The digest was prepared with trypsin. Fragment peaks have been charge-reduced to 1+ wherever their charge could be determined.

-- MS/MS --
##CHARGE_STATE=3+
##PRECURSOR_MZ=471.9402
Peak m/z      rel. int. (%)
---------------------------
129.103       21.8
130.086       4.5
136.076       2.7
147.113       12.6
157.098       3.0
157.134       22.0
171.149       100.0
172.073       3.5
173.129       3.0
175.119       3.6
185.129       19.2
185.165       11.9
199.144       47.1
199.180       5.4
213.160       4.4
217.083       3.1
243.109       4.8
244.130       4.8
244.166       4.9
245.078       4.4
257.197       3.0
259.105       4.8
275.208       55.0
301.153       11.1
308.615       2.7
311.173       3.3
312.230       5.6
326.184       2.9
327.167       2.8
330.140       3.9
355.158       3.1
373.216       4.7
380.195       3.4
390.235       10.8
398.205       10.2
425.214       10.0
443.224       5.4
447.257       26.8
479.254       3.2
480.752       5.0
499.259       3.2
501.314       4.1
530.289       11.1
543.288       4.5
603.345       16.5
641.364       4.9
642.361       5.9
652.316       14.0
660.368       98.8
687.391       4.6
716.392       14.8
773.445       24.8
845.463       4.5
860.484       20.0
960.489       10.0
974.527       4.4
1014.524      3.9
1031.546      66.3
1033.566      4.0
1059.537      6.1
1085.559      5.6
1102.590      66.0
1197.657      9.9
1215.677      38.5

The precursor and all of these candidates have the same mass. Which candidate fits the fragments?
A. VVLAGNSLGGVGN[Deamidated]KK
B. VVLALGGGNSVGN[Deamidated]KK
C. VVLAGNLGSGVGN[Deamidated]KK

The answer is A. Matched b and y ions by option: 15 for A, 9 for B and 12 for C.

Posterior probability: 99%
Explained peaks: y1 (147.113) | y2 (275.208) | y3 (390.235) | y4 (447.257) | y6 (603.345) | y7 (660.368) | y8 (773.445) | y9 (860.484) | y10 (974.527) | y11 (1031.546) | y12 (1102.590) | y13 (1215.677) | b2 (199.144) | b3 (312.230) | b7 (641.364) | y1-H2O (129.103) | y1-NH3 (130.086) | y2-H2O (257.197) | y10-NH3^2 (479.254) | y11-NH3 (1014.524) | y12-NH3 (1085.559) | y12-NH3^2 (543.288) | y13-H2O (1197.657) | a2 (171.149) | internal GV (157.098) | internal LA-CO (157.134) | internal GN (172.073) | internal LA (185.129) | internal VL-CO (185.165) | internal VL (213.160) | internal AGN (243.109) | internal N[Deamidated]K (244.130) | internal GNS (259.105) | internal GN[Deamidated]K (301.153) | internal AGNS (330.140)